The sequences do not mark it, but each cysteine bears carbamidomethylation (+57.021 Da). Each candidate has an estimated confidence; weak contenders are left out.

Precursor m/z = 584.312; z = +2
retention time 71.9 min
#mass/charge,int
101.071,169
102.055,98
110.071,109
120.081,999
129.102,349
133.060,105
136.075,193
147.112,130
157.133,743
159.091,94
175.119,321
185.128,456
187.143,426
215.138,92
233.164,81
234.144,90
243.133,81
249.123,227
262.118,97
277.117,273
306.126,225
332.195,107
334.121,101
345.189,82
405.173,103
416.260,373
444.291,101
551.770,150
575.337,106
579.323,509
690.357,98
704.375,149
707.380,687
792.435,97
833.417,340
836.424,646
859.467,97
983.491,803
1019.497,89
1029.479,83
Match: ALFEQYGAIR (confidence 99%)
Monoisotopic mass: 1166.6084 Da | Protein match: RRM domain-containing protein (MARPO_0031s0102, A0A2R6X7Q3) | Neutral mass: 1166.609 Da
Matched peaks: 101.071 [imm(Q)], 102.055 [imm(E)], 120.081 [imm(F)], 136.075 [imm(Y)], 157.133 [a2], 175.119 [y1], 185.128 [b2], 249.123 [int. FE-CO], 277.117 [int. FE], 332.195 [b3], 405.173 [int. FEQ], 416.260 [y4], 579.323 [y5], 690.357 [y6-NH3], 707.380 [y6], 836.424 [y7], 983.491 [y8]

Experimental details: The sample was taken from Marchantia polymorpha. Sample conditions: run type: fraction series; material: thallus with rhizoids; pooled conditions: Tak-1, Tak-2, Mpfer-1, Mpmri-1; extract: strong cation exchange fractionation; fraction: SCX fraction 8. Protein cleavage by trypsin. Recorded with HCD fragmentation (instrument: Q Exactive Plus).